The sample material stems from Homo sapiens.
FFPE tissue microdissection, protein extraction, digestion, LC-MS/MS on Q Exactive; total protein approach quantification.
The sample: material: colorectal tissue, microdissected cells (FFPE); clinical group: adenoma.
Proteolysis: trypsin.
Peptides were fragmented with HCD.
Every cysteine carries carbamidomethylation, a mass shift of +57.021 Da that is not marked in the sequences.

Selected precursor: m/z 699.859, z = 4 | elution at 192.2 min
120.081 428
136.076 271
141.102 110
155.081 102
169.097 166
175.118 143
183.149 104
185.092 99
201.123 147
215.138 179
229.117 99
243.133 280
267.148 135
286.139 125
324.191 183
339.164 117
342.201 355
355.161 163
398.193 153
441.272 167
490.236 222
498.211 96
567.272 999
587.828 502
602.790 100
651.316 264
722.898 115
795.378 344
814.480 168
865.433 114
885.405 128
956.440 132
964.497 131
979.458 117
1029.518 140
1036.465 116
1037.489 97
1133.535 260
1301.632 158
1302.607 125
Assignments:
136.076 → imm(Y)
141.102 → int. PA-CO
155.081 → int. PG
169.097 → int. PA
175.118 → y1
185.092 → int. PS
201.123 → int. SL
215.138 → a2
243.133 → b2
286.139 → int. VDA
324.191 → b3-H2O
339.164 → int. PGPS
342.201 → b3
398.193 → y6++
441.272 → b4
490.236 → y8++
498.211 → y3
567.272 → y10++
602.790 → y11++
651.316 → y12++
795.378 → y6
979.458 → y8
1133.535 → y10
1301.632 → y12
Peptide matches:
#1 ELVVPVAGSCVVDAVPAPGPSPSLYCR, 0.90
Calculated mass: 2795.3986 Da
Matched intensity: 66%
Protein match: Ephrin type-B receptor 4 (EPHB4, P54760)
Neutral mass: 2795.407 Da